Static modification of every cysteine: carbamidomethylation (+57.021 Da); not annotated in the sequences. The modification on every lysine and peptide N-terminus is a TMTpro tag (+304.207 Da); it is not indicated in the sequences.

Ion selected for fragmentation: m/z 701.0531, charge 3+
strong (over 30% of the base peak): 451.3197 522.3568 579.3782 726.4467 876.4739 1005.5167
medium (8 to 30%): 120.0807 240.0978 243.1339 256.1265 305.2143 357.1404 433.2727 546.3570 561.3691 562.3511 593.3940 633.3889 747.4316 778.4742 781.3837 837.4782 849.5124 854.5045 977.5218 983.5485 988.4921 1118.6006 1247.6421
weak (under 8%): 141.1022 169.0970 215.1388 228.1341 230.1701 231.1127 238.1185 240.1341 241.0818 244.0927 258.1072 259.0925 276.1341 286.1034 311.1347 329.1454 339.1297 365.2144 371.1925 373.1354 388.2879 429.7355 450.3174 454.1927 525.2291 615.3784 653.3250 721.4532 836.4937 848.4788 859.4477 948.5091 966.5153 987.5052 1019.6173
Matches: {"QLSNEELEQFQK": "99%"}
PTMs: only the fixed ones
Formula: C80[13C]14H151N19[15N]4O30
Precursor mass error: +1.3 ppm
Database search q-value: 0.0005
Peak assignments:
immonium F	120.0807
int(EL-CO)	215.1388
int(EQ-H2O)	240.0978
int(EE-H2O)	241.0818
int(EL)	243.1339
int(NE)	244.0927
int(EQ)	258.1072
int(EE)	259.0925
int(QF)	276.1341
cleaved tag	305.2143
int(LEQ)	371.1925
int(NEE)	373.1354
b1+	433.2727
y1+	451.3197
b2+	546.3570
y2-H2O+	561.3691
y2-NH3+	562.3511
y2+	579.3782
b3-H2O+	615.3784
b3+	633.3889
y3+	726.4467
b4+	747.4316
y4-H2O+	836.4937
y4-NH3+	837.4782
a5+	848.4788
y4+	854.5045
b5-NH3+	859.4477
b5+	876.4739
y5-NH3+	966.5153
a6+	977.5218
y5+	983.5485
b6-H2O+	987.5052
b6-NH3+	988.4921
b6+	1005.5167
b7+	1118.6006
b8+	1247.6421

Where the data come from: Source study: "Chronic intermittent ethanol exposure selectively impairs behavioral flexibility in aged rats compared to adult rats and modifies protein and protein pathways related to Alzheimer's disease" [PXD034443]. Sample origin: Rattus norvegicus. The sample: material: hippocampus; time: young adult (8 weeks old at start); tmt mix: ethanol gavage and water gavage rats; fraction: 19. For digestion, trypsin was used. Mass spectrometer: Q Exactive HF.